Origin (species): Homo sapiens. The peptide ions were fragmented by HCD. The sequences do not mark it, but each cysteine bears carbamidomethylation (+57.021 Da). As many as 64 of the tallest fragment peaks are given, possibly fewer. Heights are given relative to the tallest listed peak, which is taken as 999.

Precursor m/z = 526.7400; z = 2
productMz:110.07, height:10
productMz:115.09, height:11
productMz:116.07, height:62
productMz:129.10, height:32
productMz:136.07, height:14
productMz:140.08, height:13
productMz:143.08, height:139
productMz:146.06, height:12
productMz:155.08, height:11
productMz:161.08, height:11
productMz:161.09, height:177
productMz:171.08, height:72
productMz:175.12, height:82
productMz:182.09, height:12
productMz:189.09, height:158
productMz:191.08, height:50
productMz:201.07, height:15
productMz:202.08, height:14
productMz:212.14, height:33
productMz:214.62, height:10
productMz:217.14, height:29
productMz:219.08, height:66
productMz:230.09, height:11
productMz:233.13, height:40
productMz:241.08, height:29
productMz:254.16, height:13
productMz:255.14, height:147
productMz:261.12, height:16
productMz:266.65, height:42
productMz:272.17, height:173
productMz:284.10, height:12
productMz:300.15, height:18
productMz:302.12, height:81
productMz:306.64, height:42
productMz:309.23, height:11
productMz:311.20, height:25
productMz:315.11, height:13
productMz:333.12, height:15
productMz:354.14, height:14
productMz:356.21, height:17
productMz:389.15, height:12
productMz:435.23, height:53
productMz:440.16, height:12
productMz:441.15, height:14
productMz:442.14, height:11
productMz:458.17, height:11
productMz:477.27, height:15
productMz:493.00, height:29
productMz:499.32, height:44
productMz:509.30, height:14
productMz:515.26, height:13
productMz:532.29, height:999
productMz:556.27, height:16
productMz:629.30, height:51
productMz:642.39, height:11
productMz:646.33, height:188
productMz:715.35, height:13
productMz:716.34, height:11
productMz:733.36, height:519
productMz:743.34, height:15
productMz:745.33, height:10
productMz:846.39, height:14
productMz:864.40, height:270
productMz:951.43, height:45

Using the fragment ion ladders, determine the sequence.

For the precursor at m/z 526.7400 in charge state 2+, the neutral mass is 1051.465 Da.

y ladder (C-terminus first), start = water + proton (19.018):
y1 175.12: +156.10 = R
y2 272.17: +97.05 = P
y3 435.23: +163.06 = Y
y4 532.29: +97.06 = P
y5 646.33: +114.04 = N
y6 733.36: +87.03 = S
y7 864.40: +131.04 = M
y8 951.43: +87.03 = S
Going from the last y ion to the whole peptide (MH+): 101.04 = T

The peptide TSMSNPYPR is the match, with a theoretical mass of 1051.476 Da.

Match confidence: 99%
Ion assignments:
136.07: imm(Y)
161.09: a2
171.08: b2-18
175.12: y1
189.09: b2
191.08: internal-SM-28
201.07: internal-SM-18
202.08: internal-SN
219.08: internal-SM
233.13: internal-PY-28
254.16: y2-18
255.14: y2-17
261.12: internal-PY
266.65: y4^2
272.17: y2
302.12: b3-18
315.11: internal-MSN-18
333.12: internal-MSN
389.15: b4-18
435.23: y3
515.26: y4-17
532.29: y4
629.30: y5-17
646.33: y5
715.35: y6-18
733.36: y6
846.39: y7-18
864.40: y7
951.43: y8